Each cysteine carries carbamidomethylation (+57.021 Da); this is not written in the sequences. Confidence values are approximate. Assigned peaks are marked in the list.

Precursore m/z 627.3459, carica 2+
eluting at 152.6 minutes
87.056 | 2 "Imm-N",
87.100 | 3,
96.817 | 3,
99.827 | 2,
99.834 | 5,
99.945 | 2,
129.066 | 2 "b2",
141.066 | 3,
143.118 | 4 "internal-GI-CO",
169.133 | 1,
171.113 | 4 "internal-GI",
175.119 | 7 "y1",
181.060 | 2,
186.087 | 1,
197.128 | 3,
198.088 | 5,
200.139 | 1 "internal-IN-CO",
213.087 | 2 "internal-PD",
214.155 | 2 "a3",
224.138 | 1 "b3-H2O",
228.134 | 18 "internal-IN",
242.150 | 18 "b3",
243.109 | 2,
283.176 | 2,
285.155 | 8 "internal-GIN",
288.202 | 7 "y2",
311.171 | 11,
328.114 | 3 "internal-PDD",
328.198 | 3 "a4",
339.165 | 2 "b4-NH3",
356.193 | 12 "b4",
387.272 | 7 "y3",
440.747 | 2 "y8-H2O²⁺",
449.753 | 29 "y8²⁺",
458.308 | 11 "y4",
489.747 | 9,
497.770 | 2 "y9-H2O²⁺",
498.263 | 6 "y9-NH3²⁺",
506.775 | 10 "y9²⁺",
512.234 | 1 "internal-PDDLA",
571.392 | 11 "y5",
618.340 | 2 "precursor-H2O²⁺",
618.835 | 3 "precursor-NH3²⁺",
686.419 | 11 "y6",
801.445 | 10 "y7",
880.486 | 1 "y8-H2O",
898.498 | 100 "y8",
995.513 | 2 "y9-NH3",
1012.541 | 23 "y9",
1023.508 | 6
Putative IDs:
* AGINPDDLAVIR [confident]
Monoisotopic mass: 1252.6776 Da
Mass error: -0.2 ppm
Bonds covered: 10 of 11
Order not fixed by the main ion series: A1-G2

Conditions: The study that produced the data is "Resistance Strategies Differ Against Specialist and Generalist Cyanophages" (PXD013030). The sample: organism: Synechococcus; treatment: uninfected. The protein sample was treated with trypsin for digestion. Fragmentation: HCD; instrument: Q Exactive.